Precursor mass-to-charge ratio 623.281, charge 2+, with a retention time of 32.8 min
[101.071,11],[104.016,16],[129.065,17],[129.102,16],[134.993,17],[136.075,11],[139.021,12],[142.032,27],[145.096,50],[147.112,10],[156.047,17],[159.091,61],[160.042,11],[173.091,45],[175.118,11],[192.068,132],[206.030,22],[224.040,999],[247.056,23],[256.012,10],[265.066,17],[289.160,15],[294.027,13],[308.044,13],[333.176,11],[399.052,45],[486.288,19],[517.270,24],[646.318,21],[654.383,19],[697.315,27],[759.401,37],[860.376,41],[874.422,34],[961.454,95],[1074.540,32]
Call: AGAWYSYNGEK [probable]
Modified residues: none | Formula: C57H76N14O18 | Monoisotopic mass: 1244.5462 Da | Explained intensity: 10% | Precursor neutral mass: 1244.547 Da
Identified fragments: 101.071 [a2], 129.065 [b2], 129.102 [y1-H2O], 136.075 [Y immonium], 147.112 [y1], 159.091 [W immonium], 333.176 [y3], 697.315 [y6], 860.376 [y7]

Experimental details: The digesting enzyme was trypsin. The spectra were recorded on Q Exactive HF.